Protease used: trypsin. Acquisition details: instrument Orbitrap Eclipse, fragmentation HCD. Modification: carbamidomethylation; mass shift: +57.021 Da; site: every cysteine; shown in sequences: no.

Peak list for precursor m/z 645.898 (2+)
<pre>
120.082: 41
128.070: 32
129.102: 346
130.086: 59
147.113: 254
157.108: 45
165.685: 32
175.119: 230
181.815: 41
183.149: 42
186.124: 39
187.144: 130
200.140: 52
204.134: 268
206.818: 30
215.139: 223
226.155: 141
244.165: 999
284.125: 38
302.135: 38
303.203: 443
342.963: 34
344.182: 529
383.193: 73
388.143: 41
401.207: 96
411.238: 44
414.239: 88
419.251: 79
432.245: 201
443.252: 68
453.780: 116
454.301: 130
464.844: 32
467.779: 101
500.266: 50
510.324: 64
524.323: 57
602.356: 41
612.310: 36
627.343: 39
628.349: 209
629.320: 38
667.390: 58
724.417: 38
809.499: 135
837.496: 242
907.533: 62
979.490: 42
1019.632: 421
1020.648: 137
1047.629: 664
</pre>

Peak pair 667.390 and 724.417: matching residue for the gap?
Spacing 57.027 -> glycine (G), residue mass 57.021.

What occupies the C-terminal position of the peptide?
Lysine (K)

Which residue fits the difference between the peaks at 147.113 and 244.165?
The gap equals 97.052 and corresponds to proline (P), which has a residue mass of 97.053.

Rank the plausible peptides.
RKVPGEGLPLPK
Estimated probability: 0.98

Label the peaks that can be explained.
129.102 -> y1-H2O | 130.086 -> y1-NH3 | 147.113 -> y1 | 226.155 -> y2-H2O | 244.165 -> y2 | 284.125 -> int. PGE | 383.193 -> int. VPGE | 419.251 -> b8++ | 454.301 -> y4 | 467.779 -> b9++ | 524.323 -> b10++ | 667.390 -> b6 | 724.417 -> b7 | 809.499 -> a8 | 837.496 -> b8 | 907.533 -> y9 | 1019.632 -> a10 | 1047.629 -> b10

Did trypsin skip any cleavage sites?
Missed cleavages: 2; C-terminal to R1 and K2.

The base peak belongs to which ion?
The ion y2 gives the peak at m/z 244.165; it corresponds to the last 2 residues (PK), charge 1+.